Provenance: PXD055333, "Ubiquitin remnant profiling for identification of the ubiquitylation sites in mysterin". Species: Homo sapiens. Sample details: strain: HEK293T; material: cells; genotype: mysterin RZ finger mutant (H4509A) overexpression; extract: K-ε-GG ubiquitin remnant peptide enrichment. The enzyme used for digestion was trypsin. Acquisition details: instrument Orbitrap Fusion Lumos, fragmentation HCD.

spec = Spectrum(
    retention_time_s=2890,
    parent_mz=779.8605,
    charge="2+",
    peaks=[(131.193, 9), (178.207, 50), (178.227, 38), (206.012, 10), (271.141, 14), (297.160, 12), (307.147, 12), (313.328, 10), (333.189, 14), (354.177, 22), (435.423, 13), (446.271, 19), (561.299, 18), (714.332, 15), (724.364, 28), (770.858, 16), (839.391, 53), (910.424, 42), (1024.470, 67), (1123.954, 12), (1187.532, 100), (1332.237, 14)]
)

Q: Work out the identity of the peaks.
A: [(333.189, "y(3)"), (446.271, "y(4)"), (561.299, "y(5)"), (724.364, "y(6)"), (839.391, "y(7)"), (910.424, "y(8)"), (1024.470, "y(9)"), (1187.532, "y(10)"), (354.177, "b(2)-H2O"), (770.858, "precursor-H2O(2+)")]

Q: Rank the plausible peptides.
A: EK[GG]YNADYDLSAR (prob. 0.99)

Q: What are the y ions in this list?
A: y3, y4, y5, y6, y7, y8, y9 and y10.

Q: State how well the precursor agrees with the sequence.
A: Theory gives m/z 779.8603; the error is then +0.3 ppm.

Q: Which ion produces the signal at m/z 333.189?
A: The identity of the m/z 333.189 peak is y(3): the last 3 residues (SAR), charge 1+.